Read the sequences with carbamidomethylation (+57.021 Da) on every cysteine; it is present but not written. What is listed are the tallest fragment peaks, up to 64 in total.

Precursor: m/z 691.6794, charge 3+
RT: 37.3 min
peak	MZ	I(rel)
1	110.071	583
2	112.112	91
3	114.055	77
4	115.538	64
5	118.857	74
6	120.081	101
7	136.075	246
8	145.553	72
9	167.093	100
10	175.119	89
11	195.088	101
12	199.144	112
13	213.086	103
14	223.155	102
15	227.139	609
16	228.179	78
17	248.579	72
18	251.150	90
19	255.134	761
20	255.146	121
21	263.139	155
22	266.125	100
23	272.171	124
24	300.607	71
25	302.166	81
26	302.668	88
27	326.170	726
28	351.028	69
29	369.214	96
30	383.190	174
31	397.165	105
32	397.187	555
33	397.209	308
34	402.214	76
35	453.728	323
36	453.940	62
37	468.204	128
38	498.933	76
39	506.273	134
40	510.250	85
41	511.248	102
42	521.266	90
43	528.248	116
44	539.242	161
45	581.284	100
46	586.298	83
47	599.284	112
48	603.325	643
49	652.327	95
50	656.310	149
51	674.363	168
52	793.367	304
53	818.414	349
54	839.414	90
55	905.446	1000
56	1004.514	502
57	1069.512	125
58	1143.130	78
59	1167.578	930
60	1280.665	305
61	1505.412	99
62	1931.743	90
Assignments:
- y1, 175.119
- y2, 272.171
- y4, 506.273
- y5, 603.325
- y5^2, 302.166
- y6, 674.363
- y8, 818.414
- y9, 905.446
- y10, 1004.514
- y11, 1167.578
- y12, 1280.665
- b2, 255.134
- b3, 326.170
- b4, 397.209
- b5, 528.248
- b6, 599.284
- b7, 656.310
- b8, 793.367
- b8^2, 397.187
- b9^2, 453.728
- b10, 1069.512
- y2-17, 255.146
- y3-17, 402.214
- y5-17, 586.298
- a1, 112.112
- a2, 227.139
- a4, 369.214
- GH-28 internal, 167.093
- GH internal, 195.088
- HI-28 internal, 223.155
- HI internal, 251.150
- YV internal, 263.139
- AGH internal, 266.125
- MAGH internal, 397.165
- imm(H), 110.071
- imm(F), 120.081
- imm(Y), 136.075
Suggested sequence: (+26.02)-LDAAMAGHIYVSGSAPSFPR (fairly confident, 85%)
Mass error: +0.7 ppm | Intensity explained: 82% | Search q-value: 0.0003 | Order not fixed by the main ion series: L1-D2, G13-S14, S17-F18

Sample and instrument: Digested with trypsin. MS instrument: Q Exactive.